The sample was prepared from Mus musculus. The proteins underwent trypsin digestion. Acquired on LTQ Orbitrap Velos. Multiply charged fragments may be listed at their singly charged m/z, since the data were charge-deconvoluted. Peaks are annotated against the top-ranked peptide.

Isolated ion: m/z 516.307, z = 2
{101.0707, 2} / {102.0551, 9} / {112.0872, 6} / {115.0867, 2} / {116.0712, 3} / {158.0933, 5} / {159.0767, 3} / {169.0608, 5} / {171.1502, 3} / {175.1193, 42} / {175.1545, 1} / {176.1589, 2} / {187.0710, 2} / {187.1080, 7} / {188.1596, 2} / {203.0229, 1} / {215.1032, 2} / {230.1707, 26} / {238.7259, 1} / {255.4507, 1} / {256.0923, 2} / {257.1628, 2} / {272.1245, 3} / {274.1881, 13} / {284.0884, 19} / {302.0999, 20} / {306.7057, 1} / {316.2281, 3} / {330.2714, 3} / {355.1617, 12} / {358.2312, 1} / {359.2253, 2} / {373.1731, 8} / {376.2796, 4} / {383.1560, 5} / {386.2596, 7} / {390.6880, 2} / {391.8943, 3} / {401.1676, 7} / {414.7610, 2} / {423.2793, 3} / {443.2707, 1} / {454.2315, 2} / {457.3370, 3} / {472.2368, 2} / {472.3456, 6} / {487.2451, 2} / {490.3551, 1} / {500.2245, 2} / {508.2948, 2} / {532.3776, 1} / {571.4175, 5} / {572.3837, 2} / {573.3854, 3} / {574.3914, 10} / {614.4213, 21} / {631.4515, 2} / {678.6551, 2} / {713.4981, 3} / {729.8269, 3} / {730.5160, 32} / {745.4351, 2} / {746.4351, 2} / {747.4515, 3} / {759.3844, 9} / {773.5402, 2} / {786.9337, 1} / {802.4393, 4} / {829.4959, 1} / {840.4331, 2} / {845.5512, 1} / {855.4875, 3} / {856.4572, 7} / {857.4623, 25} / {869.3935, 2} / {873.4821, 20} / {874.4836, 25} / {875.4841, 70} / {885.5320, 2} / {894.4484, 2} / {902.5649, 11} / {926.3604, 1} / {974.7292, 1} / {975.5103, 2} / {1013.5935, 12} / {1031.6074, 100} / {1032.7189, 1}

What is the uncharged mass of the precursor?
1030.599 Da, which is the difference m/z − 1.00728 multiplied by 2.

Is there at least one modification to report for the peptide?
Yes. On the peptide: a TMT 6/10/11-plex tag on K6.

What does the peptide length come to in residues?
7 residues in total.

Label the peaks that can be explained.
  175.1193 y1 +R
  532.3776 y2 +K(tmt)
  631.4515 y3 +V
  730.5160 y4 +V
  845.5512 y5 +D
  423.2793 y5²⁺
  902.5649 y6 +G
  187.0710 b2 +EG
  302.0999 b3 +D
  401.1676 b4 +V
  158.0933 y1-NH3
  614.4213 y3-NH3
  713.4981 y4-NH3
  414.7610 y5-NH3²⁺
  885.5320 y6-NH3
  443.2707 y6-NH3²⁺
  169.0608 b2-H2O
  284.0884 b3-H2O
  383.1560 b4-H2O
  102.0551 a1
  159.0767 a2
  373.1731 a4
  1031.6074 parent
  272.1245 int. GDV
  112.0872 R-NH3 immonium
  230.1707 cleaved tag

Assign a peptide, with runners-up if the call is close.
EGDVVK(tmt)R
Confidence: 99%

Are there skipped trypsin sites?
After K6; 1 in total.

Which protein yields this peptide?
ATP synthase F(1) complex subunit alpha, mitochondrial (Atp5f1a, Q03265), residues 127 to 133.